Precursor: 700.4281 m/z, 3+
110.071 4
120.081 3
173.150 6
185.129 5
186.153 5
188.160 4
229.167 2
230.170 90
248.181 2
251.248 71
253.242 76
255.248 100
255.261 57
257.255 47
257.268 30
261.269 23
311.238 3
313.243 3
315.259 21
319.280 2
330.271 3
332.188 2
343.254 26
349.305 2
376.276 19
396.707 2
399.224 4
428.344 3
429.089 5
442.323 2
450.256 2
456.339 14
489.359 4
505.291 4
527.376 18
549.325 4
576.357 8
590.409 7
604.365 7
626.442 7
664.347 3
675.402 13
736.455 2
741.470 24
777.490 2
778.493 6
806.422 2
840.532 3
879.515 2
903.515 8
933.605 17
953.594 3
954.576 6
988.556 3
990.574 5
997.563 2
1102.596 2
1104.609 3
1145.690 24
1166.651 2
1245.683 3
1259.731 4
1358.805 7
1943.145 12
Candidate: [TMT6plex]-IIAVDVNPDK[TMT6plex]AEK[TMT6plex], almost certain
Formula: C86[13C]12H166N19[15N]3O27
Precursor mass error: +0.9 ppm
Explained intensity: 35%
Bond coverage: 10 of 12
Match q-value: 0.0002
Species: Cyprinodon variegatus
Observed mass: 2098.262 Da
Order not shown by the fragments: P8-D9, A11-E12
Fragment assignments: {"intact tag": 230.170, "b1": 343.254, "y6": 1145.690, "b5": 741.470, "a1": 315.259, "y1": 376.276, "b3": 527.376, "y4": 933.605, "b2": 456.339, "y3": 576.357, "y8": 1358.805, "b4": 626.442, "b7": 954.576, "y7": 1259.731, "int(IAVD)": 399.224, "b6": 840.532, "a2": 428.344, "b9": 1166.651}

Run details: organism=Cyprinodon variegatus. Recorded for this sample: run type: fraction series; material: liver; sex: male; TMT mix: 5 ethinyl estradiol 100 ng/L pools and 5 solvent control (DMSO) pools; time: 7 days exposure. The digestion used trypsin. MS used: LTQ Orbitrap Elite.